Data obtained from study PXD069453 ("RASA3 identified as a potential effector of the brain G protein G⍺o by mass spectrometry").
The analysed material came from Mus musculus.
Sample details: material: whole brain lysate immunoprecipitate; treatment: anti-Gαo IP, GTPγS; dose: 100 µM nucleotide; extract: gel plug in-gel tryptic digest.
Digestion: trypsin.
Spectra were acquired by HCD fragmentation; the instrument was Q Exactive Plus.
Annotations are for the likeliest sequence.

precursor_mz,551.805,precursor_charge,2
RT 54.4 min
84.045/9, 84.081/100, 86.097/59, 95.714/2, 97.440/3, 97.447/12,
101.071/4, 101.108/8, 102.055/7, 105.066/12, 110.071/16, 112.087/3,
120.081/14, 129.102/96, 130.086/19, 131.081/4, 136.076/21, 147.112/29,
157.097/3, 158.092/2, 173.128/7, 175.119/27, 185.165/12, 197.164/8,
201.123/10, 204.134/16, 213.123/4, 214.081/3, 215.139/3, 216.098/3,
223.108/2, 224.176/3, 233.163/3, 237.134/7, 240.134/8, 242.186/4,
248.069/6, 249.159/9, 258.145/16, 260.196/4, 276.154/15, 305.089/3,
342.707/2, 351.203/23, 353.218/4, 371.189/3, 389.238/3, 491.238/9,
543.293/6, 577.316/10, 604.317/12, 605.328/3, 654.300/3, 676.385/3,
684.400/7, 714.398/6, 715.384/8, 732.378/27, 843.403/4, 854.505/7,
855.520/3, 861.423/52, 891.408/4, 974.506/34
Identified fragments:
- immonium E-H2O, 84.05
- immonium K-NH3, 84.08
- immonium L/I, 86.10
- immonium Q, 101.07
- a1, 101.11
- immonium E, 102.06
- immonium R-NH3, 112.09
- y1-NH3, 158.09
- y1, 175.12
- b2-H2O, 224.18
- b2, 242.19
- b3-H2O, 353.22
- LEQ internal, 371.19
- y4, 491.24
- p-NH3++, 543.29
- y5, 604.32
- y6, 732.38
- y7, 861.42
- y8, 974.51
Peptide call: KLEQLNAMR
Confidence: 99%
Molecular formula: C46H83N15O14S
Bond coverage: 6 of 8
Protein match: Protein unc-13 homolog A (Unc13a, Q4KUS2)
Species: Mus musculus
Residues the ladder does not order: N6-M8